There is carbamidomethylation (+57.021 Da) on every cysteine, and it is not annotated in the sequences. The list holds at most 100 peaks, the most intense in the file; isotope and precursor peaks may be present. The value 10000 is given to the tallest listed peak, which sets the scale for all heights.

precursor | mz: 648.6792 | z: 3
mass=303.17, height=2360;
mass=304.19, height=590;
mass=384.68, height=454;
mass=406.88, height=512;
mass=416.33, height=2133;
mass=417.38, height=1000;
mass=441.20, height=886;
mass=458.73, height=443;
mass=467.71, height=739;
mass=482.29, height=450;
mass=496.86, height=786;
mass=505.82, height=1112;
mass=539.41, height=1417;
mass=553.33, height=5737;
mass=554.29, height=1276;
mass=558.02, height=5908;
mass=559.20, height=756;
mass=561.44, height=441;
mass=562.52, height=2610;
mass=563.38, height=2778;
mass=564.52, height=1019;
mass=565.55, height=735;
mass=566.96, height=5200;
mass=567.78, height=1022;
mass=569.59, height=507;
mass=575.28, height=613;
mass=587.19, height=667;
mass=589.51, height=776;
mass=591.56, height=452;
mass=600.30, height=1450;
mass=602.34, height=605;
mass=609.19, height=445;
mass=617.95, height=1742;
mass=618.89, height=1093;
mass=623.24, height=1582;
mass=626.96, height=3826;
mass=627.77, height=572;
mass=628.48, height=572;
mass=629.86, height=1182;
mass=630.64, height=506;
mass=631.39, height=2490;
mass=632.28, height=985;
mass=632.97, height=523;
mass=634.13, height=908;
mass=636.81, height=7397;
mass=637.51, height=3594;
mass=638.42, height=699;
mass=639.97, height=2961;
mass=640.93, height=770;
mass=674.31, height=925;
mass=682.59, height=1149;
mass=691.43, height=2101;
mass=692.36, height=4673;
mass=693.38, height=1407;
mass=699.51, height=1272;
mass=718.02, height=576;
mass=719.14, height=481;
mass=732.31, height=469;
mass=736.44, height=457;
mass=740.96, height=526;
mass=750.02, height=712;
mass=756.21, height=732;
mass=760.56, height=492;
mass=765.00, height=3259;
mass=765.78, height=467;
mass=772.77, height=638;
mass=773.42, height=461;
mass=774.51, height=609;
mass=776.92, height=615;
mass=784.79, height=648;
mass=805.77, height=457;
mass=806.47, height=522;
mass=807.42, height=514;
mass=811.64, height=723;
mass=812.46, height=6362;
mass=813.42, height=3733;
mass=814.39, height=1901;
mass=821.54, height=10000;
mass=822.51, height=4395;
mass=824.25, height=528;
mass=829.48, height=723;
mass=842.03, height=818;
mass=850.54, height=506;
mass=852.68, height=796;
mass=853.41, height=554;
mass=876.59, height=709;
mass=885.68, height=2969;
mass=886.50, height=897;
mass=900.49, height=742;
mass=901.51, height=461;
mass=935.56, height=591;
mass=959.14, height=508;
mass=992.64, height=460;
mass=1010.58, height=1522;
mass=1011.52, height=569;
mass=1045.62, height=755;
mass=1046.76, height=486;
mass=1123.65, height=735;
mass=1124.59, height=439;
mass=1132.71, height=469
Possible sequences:
1) SFVHEVLPTIEEFLQR (99%)
Modifications: none
Elemental formula: C90H138N22O26
Precursor mass error: +0.3 ppm
Intensity explained: 55%
Bonds covered: 10 of 15
From protein: Lipoxygenase (KP509_04G085100, A0A8T2UYV8)
Location: 358-373
Protein's organism: Ceratopteris richardii
Observed mass: 1943.016 Da
Residues whose order the peaks leave open: S1-E5, P8-T9
Interpreted peaks: y(6) or b(14) 2+ at 821.54, b(7) at 812.46, y(9)-H2O 2+ at 558.02, b(10)-H2O 2+ at 553.33, y(9) 2+ at 566.96, y(5) at 692.36, b(11) 2+ at 626.96, b(7) isotope at 813.42, b(13) 2+ at 765.00, b(15) 2+ at 885.68, y(4) at 563.38, b(10) 2+ at 562.52, y(2) at 303.17, y(3) at 416.33, b(12) 2+ at 691.43, b(11)-H2O 2+ at 617.95, y(10) 2+ at 623.24, b(9) at 1010.58, b(5) at 600.30, y(5) isotope at 693.38, b(6) at 699.51, b(12)-H2O 2+ at 682.59, b(9) 2+ at 505.82, y(4) isotope at 564.52, y(5)-H2O at 674.31, b(10) at 1123.65, b(9) isotope at 1011.52, y(9) at 1132.71, b(10) isotope at 1124.59

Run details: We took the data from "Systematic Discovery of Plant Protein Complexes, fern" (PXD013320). The sample derives from Ceratopteris richardii. The sample: run type: fraction series; material: frond extract; extract: native extract, size exclusion chromatography. Peptides were generated by digestion with trypsin. Source instrument: Orbitrap Fusion. Fragment tolerance: 0.5 m/z.